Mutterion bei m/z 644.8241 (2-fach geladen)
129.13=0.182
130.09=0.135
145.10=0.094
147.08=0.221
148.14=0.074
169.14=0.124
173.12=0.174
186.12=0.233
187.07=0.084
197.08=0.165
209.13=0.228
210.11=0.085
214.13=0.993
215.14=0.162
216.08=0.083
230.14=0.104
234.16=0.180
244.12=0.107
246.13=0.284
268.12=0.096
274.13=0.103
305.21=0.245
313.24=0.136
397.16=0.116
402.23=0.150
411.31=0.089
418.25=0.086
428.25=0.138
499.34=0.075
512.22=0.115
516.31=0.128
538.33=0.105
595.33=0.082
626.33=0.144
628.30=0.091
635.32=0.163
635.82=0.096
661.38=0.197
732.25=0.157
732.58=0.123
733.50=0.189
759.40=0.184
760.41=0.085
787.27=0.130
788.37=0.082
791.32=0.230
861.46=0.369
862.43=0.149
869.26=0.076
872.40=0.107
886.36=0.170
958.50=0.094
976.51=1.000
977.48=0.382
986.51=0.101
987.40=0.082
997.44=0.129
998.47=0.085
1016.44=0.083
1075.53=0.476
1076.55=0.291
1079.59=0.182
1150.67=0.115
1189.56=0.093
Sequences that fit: {"VNVDEANELASK": "99%"}
Modifications: none | Theoretical neutral mass: 1287.6307 Da | Mass error: +2.3 ppm | Matched intensity: 53% | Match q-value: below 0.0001 | From protein: Thioredoxin (Nmar_0210, A9A2X8) | Organism: Nitrosopumilus maritimus | Order taken from the database: E5-A6, N7-E8
Labelled peaks:
129.13=0.182 <y1-H2O>
130.09=0.135 <?>
145.10=0.094 <?>
147.08=0.221 <y1>
148.14=0.074 <?>
169.14=0.124 <?>
173.12=0.174 <?>
186.12=0.233 <a2>
187.07=0.084 <?>
197.08=0.165 <b2-NH3>
209.13=0.228 <?>
210.11=0.085 <?>
214.13=0.993 <b2>
215.14=0.162 <?>
216.08=0.083 <?>
230.14=0.104 <?>
234.16=0.180 <y2>
244.12=0.107 <?>
246.13=0.284 <?>
268.12=0.096 <?>
274.13=0.103 <?>
305.21=0.245 <y3>
313.24=0.136 <b3>
397.16=0.116 <?>
402.23=0.150 <?>
411.31=0.089 <?>
418.25=0.086 <y4>
428.25=0.138 <b4>
499.34=0.075 <?>
512.22=0.115 <?>
516.31=0.128 <?>
538.33=0.105 <y10++>
595.33=0.082 <y11++>
626.33=0.144 <?>
628.30=0.091 <b6>
635.32=0.163 <?>
635.82=0.096 <precursor-H2O++>
661.38=0.197 <y6>
732.25=0.157 <?>
732.58=0.123 <?>
733.50=0.189 <?>
759.40=0.184 <?>
760.41=0.085 <?>
787.27=0.130 <?>
788.37=0.082 <?>
791.32=0.230 <?>
861.46=0.369 <y8>
862.43=0.149 <y8 M+1>
869.26=0.076 <?>
872.40=0.107 <?>
886.36=0.170 <?>
958.50=0.094 <y9-H2O>
976.51=1.000 <y9>
977.48=0.382 <y9 M+1>
986.51=0.101 <?>
987.40=0.082 <?>
997.44=0.129 <?>
998.47=0.085 <?>
1016.44=0.083 <?>
1075.53=0.476 <y10>
1076.55=0.291 <y10 M+1>
1079.59=0.182 <?>
1150.67=0.115 <?>
1189.56=0.093 <y11>

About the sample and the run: The sample was obtained from Nitrosopumilus maritimus SCM1. Sample conditions: strain: SCM1; material: whole cells; medium: trace metal clean medium with 1 mM ammonia. The sample was digested using trypsin. The measurements were made on Orbitrap Fusion. Low-resolution MS/MS; allow 0.5 m/z on fragment masses.